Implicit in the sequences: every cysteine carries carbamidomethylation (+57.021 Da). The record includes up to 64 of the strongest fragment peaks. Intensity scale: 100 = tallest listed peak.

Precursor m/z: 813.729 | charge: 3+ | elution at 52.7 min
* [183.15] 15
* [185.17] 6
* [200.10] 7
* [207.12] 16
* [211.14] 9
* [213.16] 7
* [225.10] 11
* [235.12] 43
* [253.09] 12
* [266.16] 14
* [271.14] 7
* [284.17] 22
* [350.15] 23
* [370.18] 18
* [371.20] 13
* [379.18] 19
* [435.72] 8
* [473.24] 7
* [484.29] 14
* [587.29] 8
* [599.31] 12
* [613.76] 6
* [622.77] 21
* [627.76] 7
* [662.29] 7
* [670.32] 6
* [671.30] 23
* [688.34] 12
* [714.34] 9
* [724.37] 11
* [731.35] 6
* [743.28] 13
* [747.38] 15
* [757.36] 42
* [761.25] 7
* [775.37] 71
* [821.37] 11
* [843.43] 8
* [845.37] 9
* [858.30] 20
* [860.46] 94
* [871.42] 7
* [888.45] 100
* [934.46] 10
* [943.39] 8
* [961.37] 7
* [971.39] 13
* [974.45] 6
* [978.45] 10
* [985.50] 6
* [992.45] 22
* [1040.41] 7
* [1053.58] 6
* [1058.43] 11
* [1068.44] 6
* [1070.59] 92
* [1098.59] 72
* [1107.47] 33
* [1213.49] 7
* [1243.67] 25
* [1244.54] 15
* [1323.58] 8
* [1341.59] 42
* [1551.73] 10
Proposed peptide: RSGTAGGTSIPLPHDFMDDLSHK
Estimated confidence: very high
Formula: C104H163N31O35S
Theoretical neutral mass: 2438.1649 Da
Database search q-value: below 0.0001
Source protein: Uncharacterized protein (LMXM_27_1220, E9AZ25)
Residues: 74-96
Precursor neutral mass: 2438.165 Da
Residues whose order the peaks leave open: R1-A5, H22-K23
What each peak is: 284.17 = y2; 371.20 = y3; 484.29 = y4; 599.31 = y5; 714.34 = y6; 845.37 = y7; 992.45 = y8; 1107.47 = y9; 1244.54 = y10; 622.77 = y10²⁺; 1341.59 = y11; 671.30 = y11²⁺; 1551.73 = y13; 473.24 = b5; 587.29 = b7; 688.34 = b8; 775.37 = b9; 888.45 = b10; 985.50 = b11; 1098.59 = b12; 724.37 = b15²⁺; 978.45 = b19²⁺; 266.16 = y2-H2O; 974.45 = y8-H2O; 613.76 = y10-H2O²⁺; 1323.58 = y11-H2O; 662.29 = y11-H2O²⁺; 670.32 = b8-H2O; 757.36 = b9-H2O; 379.18 = b9-H2O²⁺; 871.42 = b10-NH3; 435.72 = b10-H2O²⁺; 747.38 = a9; 860.46 = a10; 1070.59 = a12; 183.15 = internal-IP-CO; 207.12 = internal-PH-CO; 211.14 = internal-IP; 225.10 = internal-SH; 235.12 = internal-PH; 253.09 = internal-HD; 350.15 = internal-PHD; 743.28 = internal-PHDFMD

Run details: Sampled organism(s): Leishmania mexicana MHOM/GT/2001/U1103. The sample: strain: MHOM/GT/2001/U1103 Cas9 T7; material: flagellar skeletons (axonemes) of promastigotes; genotype: parental (Cas9 T7); extract: detergent- and salt-insoluble flagellar skeleton fraction. The digestion used trypsin. The instrument in this experiment was Q Exactive; ions were fragmented by HCD.